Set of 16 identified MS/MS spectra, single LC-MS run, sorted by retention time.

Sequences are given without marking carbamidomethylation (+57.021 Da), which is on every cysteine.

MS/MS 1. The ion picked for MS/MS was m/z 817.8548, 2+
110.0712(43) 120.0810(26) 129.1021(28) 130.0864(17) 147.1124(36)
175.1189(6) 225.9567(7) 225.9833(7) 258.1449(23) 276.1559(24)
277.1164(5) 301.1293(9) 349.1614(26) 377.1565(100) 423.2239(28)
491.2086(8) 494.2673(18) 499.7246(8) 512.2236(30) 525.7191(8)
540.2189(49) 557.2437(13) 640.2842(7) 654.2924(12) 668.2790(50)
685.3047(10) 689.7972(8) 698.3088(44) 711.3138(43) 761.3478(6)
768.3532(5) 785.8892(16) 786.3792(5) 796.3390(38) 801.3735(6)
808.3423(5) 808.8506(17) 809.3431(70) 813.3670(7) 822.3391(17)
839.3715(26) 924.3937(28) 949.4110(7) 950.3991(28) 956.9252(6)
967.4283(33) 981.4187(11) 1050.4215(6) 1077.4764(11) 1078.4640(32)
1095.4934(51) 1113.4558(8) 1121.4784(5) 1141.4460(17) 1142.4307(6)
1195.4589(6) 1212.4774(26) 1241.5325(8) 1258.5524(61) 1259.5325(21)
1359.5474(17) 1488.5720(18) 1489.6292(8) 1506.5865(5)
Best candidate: (pyro)-QQHYQQQGCAFEK (confidence 0.99)
Annotated peaks: y1 = 147.1124; y2 = 276.1559; y3 = 423.2239; y4 = 494.2673; y5 = 654.2924; y6 = 711.3138; y7 = 839.3715; y8 = 967.4283; y9 = 1095.4934; y10 = 1258.5524; y11 2+ = 698.3088; b3 = 377.1565; b4 = 540.2189; b5 = 668.2790; b6 = 796.3390; b7 = 924.3937; b8 = 981.4187; b8 2+ = 491.2086; b9 = 1141.4460; b10 = 1212.4774; b11 = 1359.5474; y1-H2O = 129.1021; y1-NH3 = 130.0864; y2-H2O = 258.1449; y7-NH3 = 822.3391; y8-H2O = 949.4110; y8-NH3 = 950.3991; y9-H2O = 1077.4764; y9-NH3 = 1078.4640; y10-NH3 = 1241.5325; y11-NH3 2+ = 689.7972; b10-NH3 = 1195.4589; a3 = 349.1614; a4 = 512.2236; a5 = 640.2842; a9 = 1113.4558; prec-H2O 2+ = 808.8506; prec-NH3 2+ = 809.3431; int. FE = 277.1164; int. HY = 301.1293; int. QHYQ = 557.2437; immonium H = 110.0712; immonium F = 120.0810

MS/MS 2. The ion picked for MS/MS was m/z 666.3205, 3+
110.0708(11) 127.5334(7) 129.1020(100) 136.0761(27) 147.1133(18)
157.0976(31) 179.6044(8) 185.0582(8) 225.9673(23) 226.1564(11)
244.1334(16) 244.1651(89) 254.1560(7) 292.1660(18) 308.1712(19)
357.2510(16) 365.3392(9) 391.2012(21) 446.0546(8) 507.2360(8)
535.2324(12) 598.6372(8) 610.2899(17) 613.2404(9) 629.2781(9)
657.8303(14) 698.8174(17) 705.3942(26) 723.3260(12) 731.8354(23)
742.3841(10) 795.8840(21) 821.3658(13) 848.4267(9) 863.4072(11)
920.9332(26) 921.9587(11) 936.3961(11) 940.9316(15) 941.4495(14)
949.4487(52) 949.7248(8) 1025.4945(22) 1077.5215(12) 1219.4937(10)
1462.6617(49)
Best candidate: VGSYKPQCDEQGQYLPK (confidence 0.99)
Annotated peaks: y1 = 147.1133; y2 = 244.1651; y3 = 357.2510; y6 = 705.3942; y9 = 1077.5215; y12 = 1462.6617; y12 2+ = 731.8354; y13 2+ = 795.8840; y15 2+ = 920.9332; y16 2+ = 949.4487; b2 = 157.0976; b3 = 244.1334; y2-H2O = 226.1564; y12-NH3 2+ = 723.3260; y16-NH3 2+ = 940.9316; b7-H2O = 742.3841; a2 = 129.1020; int. YK = 292.1660; immonium Y = 136.0761

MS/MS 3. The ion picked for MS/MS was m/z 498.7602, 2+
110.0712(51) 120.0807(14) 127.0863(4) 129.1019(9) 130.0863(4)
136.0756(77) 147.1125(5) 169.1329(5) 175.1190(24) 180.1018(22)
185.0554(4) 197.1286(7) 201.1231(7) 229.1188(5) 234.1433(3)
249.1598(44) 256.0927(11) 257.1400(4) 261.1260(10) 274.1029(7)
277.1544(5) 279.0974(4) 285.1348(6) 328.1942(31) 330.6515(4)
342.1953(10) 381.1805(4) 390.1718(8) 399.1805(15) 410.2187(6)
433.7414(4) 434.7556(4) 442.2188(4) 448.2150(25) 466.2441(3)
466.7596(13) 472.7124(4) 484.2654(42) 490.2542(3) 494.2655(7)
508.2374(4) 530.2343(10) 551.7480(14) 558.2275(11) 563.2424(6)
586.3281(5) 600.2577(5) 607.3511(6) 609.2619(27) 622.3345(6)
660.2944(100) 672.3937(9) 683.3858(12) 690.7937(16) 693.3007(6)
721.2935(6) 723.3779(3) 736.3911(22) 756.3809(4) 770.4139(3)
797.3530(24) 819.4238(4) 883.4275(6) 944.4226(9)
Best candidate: LM(ox)EILM(ox)SK (confidence 0.90)
Annotated peaks: y1 = 147.1125; y2 = 234.1433; y3 = 381.1805; y4 = 494.2655; y5 = 607.3511; y6 = 736.3911; y7 = 883.4275; y7 2+ = 442.2188; b2 = 261.1260; b3 = 390.1718; y1-H2O = 129.1019; y1-NH3 = 130.0863; y6-CH4SO = 672.3937; y7-CH4SO = 819.4238; y7-CH4SO 2+ = 410.2187; b2-CH4SO = 197.1286; prec-CH4SO 2+ = 466.7596; prec-NH3 2+ = 490.2542
Another precursor seems to contribute: LYDSAFHPDTGDR [z=3] - y1 = 175.1190; b2 = 277.1544; y4 = 448.2150; y5 = 563.2424; y6 = 660.2944; y7 = 797.3530; y8 = 944.4226

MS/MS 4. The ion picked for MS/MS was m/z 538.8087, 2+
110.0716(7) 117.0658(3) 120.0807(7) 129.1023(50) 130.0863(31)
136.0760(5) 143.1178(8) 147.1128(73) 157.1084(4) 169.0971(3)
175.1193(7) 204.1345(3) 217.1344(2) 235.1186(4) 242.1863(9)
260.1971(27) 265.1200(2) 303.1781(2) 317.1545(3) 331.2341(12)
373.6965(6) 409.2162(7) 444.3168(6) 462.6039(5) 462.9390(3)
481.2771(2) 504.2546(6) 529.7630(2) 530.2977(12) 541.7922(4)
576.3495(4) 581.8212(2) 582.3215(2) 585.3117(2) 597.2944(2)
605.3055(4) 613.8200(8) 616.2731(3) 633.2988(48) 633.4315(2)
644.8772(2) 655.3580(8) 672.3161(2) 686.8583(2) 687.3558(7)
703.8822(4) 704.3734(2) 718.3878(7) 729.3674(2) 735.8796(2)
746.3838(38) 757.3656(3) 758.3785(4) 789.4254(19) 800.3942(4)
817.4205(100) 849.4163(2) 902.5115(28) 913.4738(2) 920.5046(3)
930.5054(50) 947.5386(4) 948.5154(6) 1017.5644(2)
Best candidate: RFAEEIALK (confidence 0.99)
Annotated peaks: y1 = 147.1128; y2 = 260.1971; y3 = 331.2341; y4 = 444.3168; y8 = 920.5046; b4 = 504.2546; b5 = 633.2988; b5 2+ = 317.1545; b6 = 746.3838; b6 2+ = 373.6965; b7 = 817.4205; b7 2+ = 409.2162; b8 = 930.5054; y1-H2O = 129.1023; y1-NH3 = 130.0863; y2-H2O = 242.1863; b5-NH3 = 616.2731; b7-NH3 = 800.3942; b8-NH3 = 913.4738; a5 = 605.3055; a6 = 718.3878; a7 = 789.4254; a8 = 902.5115; prec-NH3 2+ = 530.2977; immonium F = 120.0807

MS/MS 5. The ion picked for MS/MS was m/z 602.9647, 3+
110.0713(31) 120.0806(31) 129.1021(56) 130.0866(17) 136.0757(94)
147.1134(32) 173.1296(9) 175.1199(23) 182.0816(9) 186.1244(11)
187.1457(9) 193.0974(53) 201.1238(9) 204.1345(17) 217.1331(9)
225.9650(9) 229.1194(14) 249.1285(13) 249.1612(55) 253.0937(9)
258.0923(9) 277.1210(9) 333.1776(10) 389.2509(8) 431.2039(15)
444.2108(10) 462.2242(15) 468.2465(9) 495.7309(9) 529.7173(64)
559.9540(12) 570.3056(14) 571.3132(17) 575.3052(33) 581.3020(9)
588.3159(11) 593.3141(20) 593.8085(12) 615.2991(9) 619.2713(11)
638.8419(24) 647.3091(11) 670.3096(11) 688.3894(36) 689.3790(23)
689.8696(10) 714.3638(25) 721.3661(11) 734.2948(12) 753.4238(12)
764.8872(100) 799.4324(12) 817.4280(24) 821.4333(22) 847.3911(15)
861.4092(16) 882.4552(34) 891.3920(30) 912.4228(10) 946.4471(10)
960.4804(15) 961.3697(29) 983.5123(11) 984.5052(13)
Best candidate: KLDEM(ox)SGNVELLEEGK (confidence 0.99)
Annotated peaks: y1 = 147.1134; y2 = 204.1345; y3 = 333.1776; y4 = 462.2242; y5 = 575.3052; y6 = 688.3894; y7 = 817.4280; b8 = 891.3920; b9 2+ = 495.7309; y1-H2O = 129.1021; y1-NH3 = 130.0866; y2-H2O = 186.1244; y4-H2O = 444.2108; b4-H2O = 468.2465

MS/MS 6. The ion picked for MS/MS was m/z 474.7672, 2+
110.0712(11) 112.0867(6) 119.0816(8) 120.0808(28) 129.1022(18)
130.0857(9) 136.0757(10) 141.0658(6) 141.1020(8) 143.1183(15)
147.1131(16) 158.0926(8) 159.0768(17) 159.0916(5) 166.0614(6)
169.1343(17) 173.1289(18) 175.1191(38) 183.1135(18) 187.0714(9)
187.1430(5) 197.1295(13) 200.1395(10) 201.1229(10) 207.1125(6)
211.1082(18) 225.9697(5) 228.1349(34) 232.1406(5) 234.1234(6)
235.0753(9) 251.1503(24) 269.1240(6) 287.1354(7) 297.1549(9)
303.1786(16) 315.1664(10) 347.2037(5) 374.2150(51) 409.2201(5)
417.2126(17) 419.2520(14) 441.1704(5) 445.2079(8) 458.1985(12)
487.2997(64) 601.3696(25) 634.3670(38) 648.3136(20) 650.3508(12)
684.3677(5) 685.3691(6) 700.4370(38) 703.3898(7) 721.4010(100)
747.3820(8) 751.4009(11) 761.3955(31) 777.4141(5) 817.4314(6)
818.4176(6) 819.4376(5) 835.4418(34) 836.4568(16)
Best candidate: LNSFLAAGR (confidence 0.99)
Annotated peaks: y1 = 175.1191; y2 = 232.1406; y3 = 303.1786; y4 = 374.2150; y5 = 487.2997; y6 = 634.3670; y7 = 721.4010; y8 = 835.4418; b2 = 228.1349; b3 = 315.1664; y1-NH3 = 158.0926; y7-H2O = 703.3898; y8-H2O = 817.4314; y8-NH3 = 818.4176; y8-H2O 2+ = 409.2201; b2-NH3 = 211.1082; b3-H2O = 297.1549; b4-NH3 = 445.2079; a2 = 200.1395; immonium R-NH3 = 112.0867; immonium F = 120.0808

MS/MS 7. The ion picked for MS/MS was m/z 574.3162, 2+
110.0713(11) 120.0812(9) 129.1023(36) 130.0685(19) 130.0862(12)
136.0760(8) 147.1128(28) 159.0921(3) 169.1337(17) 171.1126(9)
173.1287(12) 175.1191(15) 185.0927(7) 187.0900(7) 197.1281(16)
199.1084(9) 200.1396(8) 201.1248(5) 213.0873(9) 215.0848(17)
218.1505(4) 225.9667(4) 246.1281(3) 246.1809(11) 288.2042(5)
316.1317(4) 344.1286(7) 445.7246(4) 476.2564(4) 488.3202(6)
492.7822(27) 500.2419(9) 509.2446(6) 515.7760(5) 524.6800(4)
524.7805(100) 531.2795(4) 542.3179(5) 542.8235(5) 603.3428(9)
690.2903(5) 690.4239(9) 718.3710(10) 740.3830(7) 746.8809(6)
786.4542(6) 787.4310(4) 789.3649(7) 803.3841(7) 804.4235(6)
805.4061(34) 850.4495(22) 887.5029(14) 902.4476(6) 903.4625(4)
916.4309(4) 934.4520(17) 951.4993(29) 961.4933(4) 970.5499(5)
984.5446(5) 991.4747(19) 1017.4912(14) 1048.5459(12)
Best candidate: VPTCAM(ox)LLVK (confidence 0.99)
Annotated peaks: y1 = 147.1128; y2 = 246.1809; y6 = 690.4239; y7 = 850.4495; y8 = 951.4993; y8 2+ = 476.2564; y9 = 1048.5459; y9 2+ = 524.7805; b2 = 197.1281; b7 = 789.3649; b8 = 902.4476; y1-H2O = 129.1023; y1-NH3 = 130.0862; y7-CH4SO = 786.4542; y8-CH4SO = 887.5029; y9-CH4SO 2+ = 492.7822; y9-H2O 2+ = 515.7760; a2 = 169.1337; prec-CH4SO 2+ = 542.3179; int. PTCAM(ox)L = 690.2903; prec-CH4SO 2+ isotope = 542.8235

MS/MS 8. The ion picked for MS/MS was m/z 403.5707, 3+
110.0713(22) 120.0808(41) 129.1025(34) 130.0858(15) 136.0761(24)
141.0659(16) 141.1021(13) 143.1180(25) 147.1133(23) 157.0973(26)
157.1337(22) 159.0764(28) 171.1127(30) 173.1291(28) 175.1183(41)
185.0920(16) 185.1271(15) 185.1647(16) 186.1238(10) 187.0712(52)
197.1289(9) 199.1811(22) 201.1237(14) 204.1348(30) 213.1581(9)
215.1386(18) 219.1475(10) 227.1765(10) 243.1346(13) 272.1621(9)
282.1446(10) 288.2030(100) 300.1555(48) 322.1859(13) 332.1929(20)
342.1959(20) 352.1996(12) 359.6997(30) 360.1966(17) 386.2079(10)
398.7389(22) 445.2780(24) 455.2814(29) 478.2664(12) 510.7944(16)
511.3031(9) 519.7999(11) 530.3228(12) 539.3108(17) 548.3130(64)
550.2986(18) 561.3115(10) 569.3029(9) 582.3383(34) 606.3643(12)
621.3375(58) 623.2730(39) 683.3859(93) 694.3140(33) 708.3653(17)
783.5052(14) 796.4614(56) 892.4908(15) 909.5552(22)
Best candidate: LGELLTHLQGK (confidence 0.99)
Annotated peaks: y1 = 147.1133; y2 = 204.1348; y3 = 332.1929; y4 = 445.2780; y5 = 582.3383; y6 = 683.3859; y6 2+ = 342.1959; y7 = 796.4614; y7 2+ = 398.7389; y8 = 909.5552; y8 2+ = 455.2814; y9 2+ = 519.7999; y10 2+ = 548.3130; b2 = 171.1127; b3 = 300.1555; y1-H2O = 129.1025; y1-NH3 = 130.0858; y2-H2O = 186.1238; y9-H2O 2+ = 510.7944; y10-H2O 2+ = 539.3108; b3-H2O = 282.1446; a2 = 143.1180; a3 = 272.1621; int. GE-CO = 159.0764; int. GE = 187.0712; int. LT-H2O = 197.1289; int. LL-CO = 199.1811; int. LT = 215.1386; int. LL = 227.1765; int. EL = 243.1346; int. LTH = 352.1996; immonium H = 110.0713

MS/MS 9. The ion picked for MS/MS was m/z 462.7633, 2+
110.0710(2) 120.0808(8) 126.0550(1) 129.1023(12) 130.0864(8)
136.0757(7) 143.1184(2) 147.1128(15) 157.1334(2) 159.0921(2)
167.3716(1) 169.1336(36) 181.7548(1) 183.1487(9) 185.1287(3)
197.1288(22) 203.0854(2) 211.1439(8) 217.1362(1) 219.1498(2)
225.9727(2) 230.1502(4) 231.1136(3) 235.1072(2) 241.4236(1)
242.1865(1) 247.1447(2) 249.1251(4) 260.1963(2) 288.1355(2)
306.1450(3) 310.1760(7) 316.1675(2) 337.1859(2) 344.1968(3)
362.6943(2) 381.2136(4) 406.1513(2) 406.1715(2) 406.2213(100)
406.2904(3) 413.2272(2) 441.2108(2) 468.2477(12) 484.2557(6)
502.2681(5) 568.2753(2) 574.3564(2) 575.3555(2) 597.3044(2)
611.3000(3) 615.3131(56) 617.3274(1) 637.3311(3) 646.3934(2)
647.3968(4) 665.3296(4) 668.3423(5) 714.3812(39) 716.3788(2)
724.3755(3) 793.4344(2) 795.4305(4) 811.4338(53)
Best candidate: IPVFSAYK (confidence 0.99)
Annotated peaks: y1 = 147.1128; y2 = 310.1760; y3 = 381.2136; y4 = 468.2477; y5 = 615.3131; y6 = 714.3812; y7 = 811.4338; y7 2+ = 406.2213; b2 = 211.1439; y1-H2O = 129.1023; y1-NH3 = 130.0864; y5-H2O = 597.3044; a2 = 183.1487; int. PV-CO = 169.1336; int. PV = 197.1288; int. VF-CO = 219.1498; int. FS = 235.1072; int. VF = 247.1447; int. FSA-H2O = 288.1355; int. FSA = 306.1450; int. PVF = 344.1968; int. PVFSA = 502.2681; int. PVFSAY = 665.3296; immonium F = 120.0808; immonium Y = 136.0757

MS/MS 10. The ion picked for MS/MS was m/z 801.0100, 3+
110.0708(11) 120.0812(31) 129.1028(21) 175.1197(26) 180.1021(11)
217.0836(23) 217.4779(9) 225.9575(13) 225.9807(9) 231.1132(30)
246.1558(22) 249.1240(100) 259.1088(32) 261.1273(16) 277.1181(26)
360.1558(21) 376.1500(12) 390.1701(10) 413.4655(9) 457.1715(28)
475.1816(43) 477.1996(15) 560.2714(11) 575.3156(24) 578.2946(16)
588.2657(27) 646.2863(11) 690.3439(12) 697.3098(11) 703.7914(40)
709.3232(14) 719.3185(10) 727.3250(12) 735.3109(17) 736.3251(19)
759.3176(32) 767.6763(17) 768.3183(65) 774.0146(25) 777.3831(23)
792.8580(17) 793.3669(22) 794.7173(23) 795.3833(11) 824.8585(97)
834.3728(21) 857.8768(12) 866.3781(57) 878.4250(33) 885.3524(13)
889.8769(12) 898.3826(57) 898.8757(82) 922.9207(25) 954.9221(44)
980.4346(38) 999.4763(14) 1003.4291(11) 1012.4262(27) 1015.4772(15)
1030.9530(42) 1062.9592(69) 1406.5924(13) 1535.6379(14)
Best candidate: EFTDLM(ox)IEM(ox)EDHTSDLSEAR (confidence 0.99)
Annotated peaks: y1 = 175.1197; y2 = 246.1558; y5 = 575.3156; y6 = 690.3439; y7 = 777.3831; y8 = 878.4250; y9 = 1015.4772; y12 = 1406.5924; y12 2+ = 703.7914; y13 = 1535.6379; y13 2+ = 768.3183; y14 2+ = 824.8585; y15 2+ = 898.3826; y16 2+ = 954.9221; y17 2+ = 1012.4262; y18 2+ = 1062.9592; b2 = 277.1181; y13-CH4SO 2+ = 736.3251; y13-H2O 2+ = 759.3176; y14-CH4SO 2+ = 792.8580; y15-CH4SO 2+ = 866.3781; y15-NH3 2+ = 889.8769; y16-CH4SO 2+ = 922.9207; y17-CH4SO 2+ = 980.4346; y17-H2O 2+ = 1003.4291; y18-CH4SO 2+ = 1030.9530; b2-H2O = 259.1088; b3-H2O = 360.1558; b4-H2O = 475.1816; b5-H2O = 588.2657; b6-H2O = 735.3109; a2 = 249.1240; int. TD = 217.0836; int. LM(ox) = 261.1273; int. M(ox)IE = 390.1701; int. TDLM(ox) = 477.1996; immonium H = 110.0708; immonium F = 120.0812; y14-CH4SO 2+ isotope = 793.3669

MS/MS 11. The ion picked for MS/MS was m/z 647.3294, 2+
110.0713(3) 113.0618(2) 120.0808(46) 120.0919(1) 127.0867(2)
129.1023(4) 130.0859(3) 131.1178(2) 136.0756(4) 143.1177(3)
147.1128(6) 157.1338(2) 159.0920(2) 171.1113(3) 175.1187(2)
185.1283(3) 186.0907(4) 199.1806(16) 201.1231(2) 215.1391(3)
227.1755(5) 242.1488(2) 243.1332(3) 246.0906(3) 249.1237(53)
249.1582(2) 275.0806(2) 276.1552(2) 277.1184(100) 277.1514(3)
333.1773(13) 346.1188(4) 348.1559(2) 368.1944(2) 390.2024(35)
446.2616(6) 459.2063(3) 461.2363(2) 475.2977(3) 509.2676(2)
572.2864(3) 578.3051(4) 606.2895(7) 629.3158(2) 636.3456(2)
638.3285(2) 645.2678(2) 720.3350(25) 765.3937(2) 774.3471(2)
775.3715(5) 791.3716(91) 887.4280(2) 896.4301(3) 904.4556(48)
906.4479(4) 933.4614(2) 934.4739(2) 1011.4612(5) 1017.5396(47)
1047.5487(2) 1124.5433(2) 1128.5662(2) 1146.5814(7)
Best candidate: FELIANCIGEK (confidence 0.99)
Annotated peaks: y1 = 147.1128; y2 = 276.1552; y3 = 333.1773; y4 = 446.2616; y5 = 606.2895; y6 = 720.3350; y7 = 791.3716; y8 = 904.4556; y9 = 1017.5396; y10 = 1146.5814; b2 = 277.1184; b3 = 390.2024; y1-H2O = 129.1023; y1-NH3 = 130.0859; y7-NH3 = 774.3471; y8-NH3 = 887.4280; y10-H2O = 1128.5662; a2 = 249.1237; prec-H2O 2+ = 638.3285; int. IG-CO = 143.1177; int. IA-CO = 157.1338; int. IG = 171.1113; int. IA = 185.1283; int. LI-CO = 199.1806; int. EL-CO = 215.1391; int. LI = 227.1755; int. EL = 243.1332; int. NC = 275.0806; int. ANC = 346.1188; immonium F = 120.0808

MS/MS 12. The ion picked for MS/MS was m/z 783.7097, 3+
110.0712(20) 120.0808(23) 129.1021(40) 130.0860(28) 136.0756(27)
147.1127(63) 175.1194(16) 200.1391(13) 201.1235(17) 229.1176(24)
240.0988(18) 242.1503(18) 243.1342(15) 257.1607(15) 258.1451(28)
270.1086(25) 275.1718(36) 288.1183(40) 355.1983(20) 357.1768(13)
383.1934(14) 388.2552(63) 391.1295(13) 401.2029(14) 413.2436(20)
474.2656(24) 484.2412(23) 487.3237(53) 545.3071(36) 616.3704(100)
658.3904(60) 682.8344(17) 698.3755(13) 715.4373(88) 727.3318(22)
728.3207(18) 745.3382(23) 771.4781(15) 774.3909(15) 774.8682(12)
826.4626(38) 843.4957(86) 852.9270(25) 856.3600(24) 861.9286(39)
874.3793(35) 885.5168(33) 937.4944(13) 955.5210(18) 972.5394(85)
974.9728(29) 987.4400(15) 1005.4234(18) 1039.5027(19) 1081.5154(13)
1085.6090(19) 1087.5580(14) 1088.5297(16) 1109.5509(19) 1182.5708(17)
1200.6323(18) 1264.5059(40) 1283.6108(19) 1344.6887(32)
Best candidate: ESALTNEEMGSDLEQVEVLQK (confidence 0.99)
Annotated peaks: y1 = 147.1127; y2 = 275.1718; y3 = 388.2552; y4 = 487.3237; y5 = 616.3704; y6 = 715.4373; y7 = 843.4957; y8 = 972.5394; y9 = 1085.6090; y10 = 1200.6323; y12 = 1344.6887; y17 2+ = 974.9728; b3 = 288.1183; b4 = 401.2029; b7 = 745.3382; b8 = 874.3793; b9 = 1005.4234; b12 = 1264.5059; y1-H2O = 129.1021; y1-NH3 = 130.0860; y2-H2O = 257.1607; y2-NH3 = 258.1451; y7-NH3 = 826.4626; y7-H2O 2+ = 413.2436; y8-NH3 = 955.5210; b3-H2O = 270.1086; b4-H2O = 383.1934; b5-H2O = 484.2412; b7-H2O = 727.3318; b7-NH3 = 728.3207; b8-H2O = 856.3600; int. DL-CO = 201.1235; int. DL = 229.1176; int. LQ = 242.1503; int. LE = 243.1342; int. EQV = 357.1768; int. MGSD = 391.1295

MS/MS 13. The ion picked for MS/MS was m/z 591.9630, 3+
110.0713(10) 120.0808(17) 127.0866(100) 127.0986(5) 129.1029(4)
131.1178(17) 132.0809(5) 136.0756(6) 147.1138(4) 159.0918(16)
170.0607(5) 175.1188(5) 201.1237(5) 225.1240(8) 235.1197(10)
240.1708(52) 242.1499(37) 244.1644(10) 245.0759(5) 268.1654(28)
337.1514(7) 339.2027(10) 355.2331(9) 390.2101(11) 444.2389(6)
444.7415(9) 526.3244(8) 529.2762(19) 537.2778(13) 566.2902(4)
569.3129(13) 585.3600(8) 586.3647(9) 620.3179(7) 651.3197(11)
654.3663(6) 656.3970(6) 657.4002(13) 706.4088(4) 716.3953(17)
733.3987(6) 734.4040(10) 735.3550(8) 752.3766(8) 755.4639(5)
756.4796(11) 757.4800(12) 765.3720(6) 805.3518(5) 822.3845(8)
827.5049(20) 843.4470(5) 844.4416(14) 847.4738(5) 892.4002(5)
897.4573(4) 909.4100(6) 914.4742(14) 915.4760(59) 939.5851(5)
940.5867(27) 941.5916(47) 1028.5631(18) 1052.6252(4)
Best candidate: WSIHLDLSGNNFNTR (confidence 0.90)
Annotated peaks: y1 = 175.1188; y3 = 390.2101; y4 = 537.2778; y5 = 651.3197; y6 = 765.3720; y7 = 822.3845; y8 = 909.4100; b6 = 752.3766; y7-NH3 = 805.3518; y8-NH3 = 892.4002; immonium H = 110.0713; immonium F = 120.0808; immonium W = 159.0918
Another precursor seems to contribute: LQLAVAPLVEK [z=2] - y1 = 147.1138; b2 = 242.1499; b3 = 355.2331; y5 = 585.3600; y6 = 656.3970; y7 = 755.4639; y9 = 939.5851

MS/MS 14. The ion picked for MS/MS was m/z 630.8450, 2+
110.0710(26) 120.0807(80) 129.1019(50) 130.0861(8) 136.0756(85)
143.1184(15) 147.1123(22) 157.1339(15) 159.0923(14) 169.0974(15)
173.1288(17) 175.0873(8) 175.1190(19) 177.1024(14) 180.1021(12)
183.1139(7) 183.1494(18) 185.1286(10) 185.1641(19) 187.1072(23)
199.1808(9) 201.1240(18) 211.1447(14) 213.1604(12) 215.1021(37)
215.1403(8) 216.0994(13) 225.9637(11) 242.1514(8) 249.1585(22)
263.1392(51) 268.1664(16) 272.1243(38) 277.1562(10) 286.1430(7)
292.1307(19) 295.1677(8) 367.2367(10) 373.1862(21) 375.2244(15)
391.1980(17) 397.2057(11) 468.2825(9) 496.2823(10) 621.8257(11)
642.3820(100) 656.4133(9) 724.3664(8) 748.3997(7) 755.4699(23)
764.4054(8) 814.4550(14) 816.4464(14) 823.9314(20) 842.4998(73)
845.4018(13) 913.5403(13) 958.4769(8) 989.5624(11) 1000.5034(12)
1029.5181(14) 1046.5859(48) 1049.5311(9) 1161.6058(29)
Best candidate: VDGFSLPAVVEK (confidence 0.99)
Annotated peaks: y1 = 147.1123; y3 = 375.2244; y6 = 642.3820; y7 = 755.4699; y8 = 842.4998; y9 = 989.5624; y10 = 1046.5859; y11 = 1161.6058; b2 = 215.1021; b3 = 272.1243; y1-H2O = 129.1019; y1-NH3 = 130.0861; a2 = 187.1072; int. PAV = 268.1664; int. GFS = 292.1307; int. PAVV = 367.2367; immonium F = 120.0807

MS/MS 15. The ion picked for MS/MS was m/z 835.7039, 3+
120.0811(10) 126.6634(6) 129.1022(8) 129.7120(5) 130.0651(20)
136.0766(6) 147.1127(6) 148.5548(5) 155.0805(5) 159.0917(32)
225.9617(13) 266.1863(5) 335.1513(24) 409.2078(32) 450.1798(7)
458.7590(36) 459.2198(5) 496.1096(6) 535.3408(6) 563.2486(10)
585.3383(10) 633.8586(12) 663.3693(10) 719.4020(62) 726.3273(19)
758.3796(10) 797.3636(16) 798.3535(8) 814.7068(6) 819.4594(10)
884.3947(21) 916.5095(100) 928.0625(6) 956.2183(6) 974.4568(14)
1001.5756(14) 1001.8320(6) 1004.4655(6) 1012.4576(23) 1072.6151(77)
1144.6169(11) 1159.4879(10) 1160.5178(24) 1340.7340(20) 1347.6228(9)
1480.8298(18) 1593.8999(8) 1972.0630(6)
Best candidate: KTDNWLSEWWM(ox)QSAYLDCR (confidence 0.99)
Annotated peaks: y2 = 335.1513; y3 = 450.1798; y5 = 726.3273; y6 = 797.3636; y7 = 884.3947; y8 = 1012.4576; y9 = 1159.4879; b4 = 459.2198; b6 = 758.3796; b8 = 974.4568; immonium Y = 136.0766; immonium W = 159.0917

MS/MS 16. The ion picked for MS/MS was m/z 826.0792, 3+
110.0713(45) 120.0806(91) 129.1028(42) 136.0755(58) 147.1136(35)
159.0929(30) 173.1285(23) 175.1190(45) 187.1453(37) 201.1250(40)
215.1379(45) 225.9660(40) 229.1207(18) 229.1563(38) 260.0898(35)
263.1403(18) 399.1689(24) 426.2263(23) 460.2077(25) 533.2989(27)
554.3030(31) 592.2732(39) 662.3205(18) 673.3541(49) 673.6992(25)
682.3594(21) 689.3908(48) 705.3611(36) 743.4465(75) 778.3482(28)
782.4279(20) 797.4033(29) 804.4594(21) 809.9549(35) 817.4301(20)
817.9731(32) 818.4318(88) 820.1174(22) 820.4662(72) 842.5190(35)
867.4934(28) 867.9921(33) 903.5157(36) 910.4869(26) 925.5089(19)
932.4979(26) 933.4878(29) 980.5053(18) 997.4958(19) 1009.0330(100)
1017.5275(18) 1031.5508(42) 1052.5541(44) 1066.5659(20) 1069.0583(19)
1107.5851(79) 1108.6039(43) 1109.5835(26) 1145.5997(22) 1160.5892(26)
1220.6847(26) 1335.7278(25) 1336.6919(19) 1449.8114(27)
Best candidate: GDSLSPWDGILDLPEQTLIHNR (confidence 0.90)
Annotated peaks: y1 = 175.1190; y3 = 426.2263; y9 2+ = 554.3030; y10 = 1220.6847; y14 2+ = 809.9549; y17 2+ = 1009.0330; y18 2+ = 1052.5541; b3 = 260.0898; b5 = 460.2077; int. PWD = 399.1689; int. PWDGIL = 682.3594; immonium H = 110.0713; immonium W = 159.0929
Another precursor seems to contribute: LTDDFADLQGQLENVEGVLSDAK [z=3] - y1 = 147.1136; y5 = 533.2989; y7 = 689.3908; y8 = 818.4318; y10 = 1031.5508; y11 = 1160.5892

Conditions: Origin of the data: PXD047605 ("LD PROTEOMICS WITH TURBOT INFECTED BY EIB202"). Sampled organism(s): Scophthalmus maximus. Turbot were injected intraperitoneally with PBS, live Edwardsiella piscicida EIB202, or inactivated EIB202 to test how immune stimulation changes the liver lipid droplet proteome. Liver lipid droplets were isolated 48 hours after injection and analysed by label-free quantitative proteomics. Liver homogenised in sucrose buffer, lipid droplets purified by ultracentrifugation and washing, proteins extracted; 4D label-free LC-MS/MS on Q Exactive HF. Conditions of this sample: material: liver lipid droplets; time: 48 hours post-injection; treatment: PBS injection (control). Peptides were produced with trypsin as the protease. Data were collected with HCD fragmentation on Q Exactive HF.